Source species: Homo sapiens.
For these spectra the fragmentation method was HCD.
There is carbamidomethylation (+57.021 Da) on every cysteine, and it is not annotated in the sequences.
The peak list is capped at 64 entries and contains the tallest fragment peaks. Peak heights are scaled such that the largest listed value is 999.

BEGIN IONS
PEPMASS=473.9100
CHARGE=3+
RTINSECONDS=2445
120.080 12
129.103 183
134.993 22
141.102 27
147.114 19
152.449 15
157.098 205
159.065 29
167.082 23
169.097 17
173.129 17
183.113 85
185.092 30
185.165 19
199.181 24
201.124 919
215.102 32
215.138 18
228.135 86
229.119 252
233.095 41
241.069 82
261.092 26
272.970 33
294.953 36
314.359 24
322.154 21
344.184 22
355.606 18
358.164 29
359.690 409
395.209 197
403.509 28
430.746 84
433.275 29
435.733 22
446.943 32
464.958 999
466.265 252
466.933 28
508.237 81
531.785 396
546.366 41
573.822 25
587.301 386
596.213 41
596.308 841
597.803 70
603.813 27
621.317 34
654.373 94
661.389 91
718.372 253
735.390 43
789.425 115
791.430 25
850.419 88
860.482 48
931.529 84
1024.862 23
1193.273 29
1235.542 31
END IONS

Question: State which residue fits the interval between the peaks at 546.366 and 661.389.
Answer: Gap of 115.023 observed, consistent with residue mass 115.027 for aspartate (D).

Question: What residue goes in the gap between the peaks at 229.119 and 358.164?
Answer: The spacing of 129.045 matches glutamate (E), whose residue mass is 129.043.

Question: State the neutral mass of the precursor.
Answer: Taking the proton mass 1.00728 off the m/z and then multiplying by 3 gives 1418.708 Da.

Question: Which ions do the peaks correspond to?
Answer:
mz,ion
147.114,y1
433.275,y4
546.366,y5
661.389,y6
860.482,y8
430.746,y8^2+
931.529,y9
466.265,y9^2+
531.785,y10^2+
596.308,y11^2+
229.119,b2
358.164,b3
129.103,y1-H2O
587.301,y11-H2O^2+
201.124,a2
233.095,internal-EM-CO
261.092,internal-EM

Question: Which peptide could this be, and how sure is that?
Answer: DLEMAAQDLASKK
Chance of being right: 99%

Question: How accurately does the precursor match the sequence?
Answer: Calculated m/z: 473.9098; error: +0.5 ppm.